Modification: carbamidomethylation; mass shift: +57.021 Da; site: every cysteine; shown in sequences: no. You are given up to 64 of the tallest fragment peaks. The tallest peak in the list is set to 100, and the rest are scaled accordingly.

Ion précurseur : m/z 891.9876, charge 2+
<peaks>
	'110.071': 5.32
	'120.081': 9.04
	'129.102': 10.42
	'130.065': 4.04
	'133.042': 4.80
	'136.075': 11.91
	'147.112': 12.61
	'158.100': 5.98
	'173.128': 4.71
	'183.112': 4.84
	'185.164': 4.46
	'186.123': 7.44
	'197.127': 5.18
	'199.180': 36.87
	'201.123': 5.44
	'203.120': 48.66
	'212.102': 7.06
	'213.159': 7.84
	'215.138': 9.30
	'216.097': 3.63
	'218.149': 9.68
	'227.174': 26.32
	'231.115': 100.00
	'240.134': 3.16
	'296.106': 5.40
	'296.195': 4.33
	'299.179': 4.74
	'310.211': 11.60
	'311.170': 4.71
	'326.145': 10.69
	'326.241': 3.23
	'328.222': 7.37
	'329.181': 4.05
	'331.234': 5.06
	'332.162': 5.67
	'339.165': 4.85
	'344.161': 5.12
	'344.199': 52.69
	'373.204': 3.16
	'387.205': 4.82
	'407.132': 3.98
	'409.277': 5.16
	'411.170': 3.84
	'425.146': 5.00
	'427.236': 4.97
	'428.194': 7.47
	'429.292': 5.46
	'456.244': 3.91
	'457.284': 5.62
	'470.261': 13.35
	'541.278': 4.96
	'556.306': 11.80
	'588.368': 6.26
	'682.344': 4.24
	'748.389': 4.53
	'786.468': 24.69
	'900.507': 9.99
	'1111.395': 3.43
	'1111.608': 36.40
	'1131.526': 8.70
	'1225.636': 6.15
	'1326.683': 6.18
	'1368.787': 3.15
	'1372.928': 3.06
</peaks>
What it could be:
  MVIITNPNNPTGTVLAK, high, 99%
Chemical formula: C78H135N21O24S
Share of listed intensity explained: 72%
Precursor neutral mass: 1781.961 Da
Order taken from the database: M1-V2, T5-N6, P7-N8, P10-T11, G12-V14
Peak annotations: [(231.115, "b2"), (344.199, "b3"), (203.120, "a2"), (199.180, "internal II-CO"), (1111.608, "y11"), (227.174, "internal II"), (786.468, "y8"), (147.112, "y1"), (556.306, "y11^2"), (310.211, "internal IIT-H2O"), (326.145, "internal NPN"), (129.102, "y1-H2O"), (900.507, "y9"), (218.149, "y2"), (215.138, "internal IT"), (213.159, "internal VI"), (328.222, "internal IIT"), (212.102, "internal NP"), (588.368, "y6"), (457.284, "b4"), (201.123, "y2-NH3"), (197.127, "internal IT-H2O"), (331.234, "y3"), (311.170, "internal ITN-H2O"), (185.164, "internal VI-CO"), (329.181, "internal ITN"), (456.244, "internal PTGTV"), (216.097, "internal TN"), (326.241, "internal VII")]

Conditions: Proteins were cut into peptides with trypsin. MS2 spectra: HCD, acquired on Q Exactive.